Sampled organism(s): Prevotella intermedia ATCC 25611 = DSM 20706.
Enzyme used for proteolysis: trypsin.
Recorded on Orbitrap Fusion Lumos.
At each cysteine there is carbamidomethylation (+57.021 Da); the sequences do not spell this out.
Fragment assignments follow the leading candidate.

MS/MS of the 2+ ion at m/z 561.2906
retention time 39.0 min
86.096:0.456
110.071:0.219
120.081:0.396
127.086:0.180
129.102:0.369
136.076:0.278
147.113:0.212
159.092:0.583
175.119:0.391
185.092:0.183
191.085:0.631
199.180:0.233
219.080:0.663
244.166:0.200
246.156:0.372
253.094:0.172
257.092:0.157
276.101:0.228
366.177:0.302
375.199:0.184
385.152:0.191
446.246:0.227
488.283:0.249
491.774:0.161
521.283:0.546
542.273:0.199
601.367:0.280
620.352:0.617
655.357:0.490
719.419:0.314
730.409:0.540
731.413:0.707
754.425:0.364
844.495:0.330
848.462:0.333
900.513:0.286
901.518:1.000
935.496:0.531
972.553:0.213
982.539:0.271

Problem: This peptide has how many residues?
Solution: Residue count: 10.

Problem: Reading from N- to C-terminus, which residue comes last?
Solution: R (arginine).

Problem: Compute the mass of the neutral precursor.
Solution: Using (m/z − 1.00728) × 2, the mass is 1120.567 Da.

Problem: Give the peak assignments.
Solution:
y1	175.119
y5	521.283
y6	620.352
y7	719.419
y8	848.462
y9	935.496
b3-H2O	385.152
immonium F	120.081
immonium W	159.092

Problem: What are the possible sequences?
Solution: WSEVVAAFGR, probability 0.99

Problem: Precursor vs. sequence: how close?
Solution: Theory gives m/z 561.2905; the error is then +0.1 ppm.

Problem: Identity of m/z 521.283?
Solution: The ion observed at m/z 521.283 is y5. It represents the last 5 residues (AAFGR), charge 1+.

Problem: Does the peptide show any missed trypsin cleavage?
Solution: No site was missed.

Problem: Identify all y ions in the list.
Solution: y1, y5, y6, y7, y8 and y9.